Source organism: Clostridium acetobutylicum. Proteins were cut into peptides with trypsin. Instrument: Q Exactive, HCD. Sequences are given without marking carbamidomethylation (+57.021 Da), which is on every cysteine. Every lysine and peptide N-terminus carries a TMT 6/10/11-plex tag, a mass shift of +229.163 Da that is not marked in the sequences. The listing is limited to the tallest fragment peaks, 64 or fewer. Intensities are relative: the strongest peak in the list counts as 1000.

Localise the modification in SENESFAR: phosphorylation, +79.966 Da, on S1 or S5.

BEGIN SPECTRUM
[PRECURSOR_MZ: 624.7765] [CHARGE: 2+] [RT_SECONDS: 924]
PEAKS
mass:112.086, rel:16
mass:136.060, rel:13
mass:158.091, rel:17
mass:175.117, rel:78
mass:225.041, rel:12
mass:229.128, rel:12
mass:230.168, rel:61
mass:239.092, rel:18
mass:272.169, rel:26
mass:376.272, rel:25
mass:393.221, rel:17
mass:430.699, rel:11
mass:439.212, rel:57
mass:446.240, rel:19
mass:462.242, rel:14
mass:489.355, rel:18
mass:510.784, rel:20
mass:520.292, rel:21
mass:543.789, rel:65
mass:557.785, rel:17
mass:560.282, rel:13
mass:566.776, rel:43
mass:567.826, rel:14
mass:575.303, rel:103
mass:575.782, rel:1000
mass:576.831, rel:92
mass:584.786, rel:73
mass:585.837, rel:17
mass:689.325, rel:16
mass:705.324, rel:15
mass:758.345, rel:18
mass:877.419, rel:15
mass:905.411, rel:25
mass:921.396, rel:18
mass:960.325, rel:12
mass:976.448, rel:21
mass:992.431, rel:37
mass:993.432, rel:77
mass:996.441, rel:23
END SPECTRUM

Site = S5; peptide = SENES[Phospho]FAR. The site that agrees with b2 at 446.240, b3 at 560.282 and b4 at 689.325 is S5 and not S1.

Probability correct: 0.99
Annotation:
  175.12 y1
  393.22 y3
  446.24 b2
  560.28 b3
  689.33 b4
  158.09 y1-NH3
  229.13 y2-NH3
  462.24 y4-H3PO4
  705.32 y6-H3PO4
  758.35 b5-H3PO4
  905.41 b6-H3PO4
  976.45 b7-H3PO4
  575.78 parent-H3PO4^2
  112.09 immonium R-NH3
  230.17 tag ion